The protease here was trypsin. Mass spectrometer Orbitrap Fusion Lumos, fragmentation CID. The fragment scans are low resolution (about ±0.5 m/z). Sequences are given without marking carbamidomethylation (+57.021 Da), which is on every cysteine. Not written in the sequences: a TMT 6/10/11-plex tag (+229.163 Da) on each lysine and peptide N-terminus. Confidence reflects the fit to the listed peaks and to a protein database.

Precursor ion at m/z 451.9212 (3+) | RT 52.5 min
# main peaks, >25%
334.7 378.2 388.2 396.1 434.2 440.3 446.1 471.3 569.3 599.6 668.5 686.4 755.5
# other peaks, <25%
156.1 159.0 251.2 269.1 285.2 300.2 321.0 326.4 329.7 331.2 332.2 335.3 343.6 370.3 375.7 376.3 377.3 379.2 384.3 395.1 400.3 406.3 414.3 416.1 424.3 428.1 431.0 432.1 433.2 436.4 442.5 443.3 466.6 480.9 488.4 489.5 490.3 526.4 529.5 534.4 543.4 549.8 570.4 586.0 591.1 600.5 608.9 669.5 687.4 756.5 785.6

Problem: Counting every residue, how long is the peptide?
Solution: It has 10 residues.

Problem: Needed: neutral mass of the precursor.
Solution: 1352.742 Da. Working: subtract the proton mass 1.00728 from the m/z, then multiply by 3.

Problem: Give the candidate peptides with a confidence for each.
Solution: LGAQSVYHLH
Certainty: 99%

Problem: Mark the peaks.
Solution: 156.1 y1 | 269.1 y2 | 285.2 y4++ | 334.7 y5++ | 343.6 b5++ or b1 | 378.2 y6++ | 384.3 b6-H2O++ | 388.2 y3-H2O | 400.3 b2 | 406.3 y3 | 442.5 y7++ | 446.1 prec-H2O+++ | 471.3 b3 | 543.4 b8++ | 569.3 y4 | 570.4 y4 isotope | 599.6 b4 | 600.5 b4 isotope | 668.5 y5 | 669.5 y5 isotope | 686.4 b5 | 687.4 b5 isotope | 755.5 y6 | 756.5 y6 isotope | 785.6 b6

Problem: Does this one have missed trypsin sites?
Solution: Missed cleavages: none.